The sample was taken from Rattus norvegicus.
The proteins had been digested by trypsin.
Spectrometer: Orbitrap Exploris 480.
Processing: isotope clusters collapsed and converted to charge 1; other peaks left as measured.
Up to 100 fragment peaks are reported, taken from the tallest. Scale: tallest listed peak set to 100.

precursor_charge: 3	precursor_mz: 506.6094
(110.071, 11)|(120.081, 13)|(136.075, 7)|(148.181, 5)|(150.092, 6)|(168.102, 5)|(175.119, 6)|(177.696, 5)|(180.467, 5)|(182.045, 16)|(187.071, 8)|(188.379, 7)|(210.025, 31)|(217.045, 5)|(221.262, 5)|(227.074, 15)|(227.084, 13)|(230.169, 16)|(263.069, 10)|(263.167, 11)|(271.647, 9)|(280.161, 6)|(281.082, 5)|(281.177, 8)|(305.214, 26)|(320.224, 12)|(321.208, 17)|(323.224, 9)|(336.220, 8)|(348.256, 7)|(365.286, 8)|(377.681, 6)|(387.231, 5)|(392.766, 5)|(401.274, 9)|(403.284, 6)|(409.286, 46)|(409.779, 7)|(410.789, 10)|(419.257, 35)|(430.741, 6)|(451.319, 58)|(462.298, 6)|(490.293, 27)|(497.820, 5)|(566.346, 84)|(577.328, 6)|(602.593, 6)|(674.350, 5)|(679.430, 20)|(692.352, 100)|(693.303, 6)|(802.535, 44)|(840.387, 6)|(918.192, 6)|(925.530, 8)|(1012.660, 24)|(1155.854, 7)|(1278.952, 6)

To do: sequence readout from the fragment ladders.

The 3+ precursor at m/z 506.6094 corresponds to a neutral mass of 1516.806 Da.

y-ion ladder, read starting at the C-terminus, from H2O plus a proton (19.018):
y1 451.319: +432.301 = K(+304.21)
y2 566.346: +115.027 = D
y3 679.430: +113.084 = L/I
From the final y ion to the whole peptide (MH+): 838.38 = an unassigned stretch

b series from the N-terminal end, starting value H+ (1.007):
b1 419.257: +418.250 = N with the terminal +304.21
b2 490.293: +71.036 = A
b3 577.328: +87.035 = S
b4 692.352: +115.024 = D

b 692.352 plus y 679.430 differs from the neutral mass plus two protons by 147.04 = M(+15.99)

Peptide: [TMTpro]-NASDM[Oxidation]IDK[TMTpro] | calculated mass: 1516.805 Da. The ladders do not distinguish L from I.

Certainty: 0.99
Assignments: 451.319 -> y(1); 566.346 -> y(2); 679.430 -> y(3); 419.257 -> b(1); 490.293 -> b(2); 577.328 -> b(3); 692.352 -> b(4); 462.298 -> a(2); 305.214 -> intact tag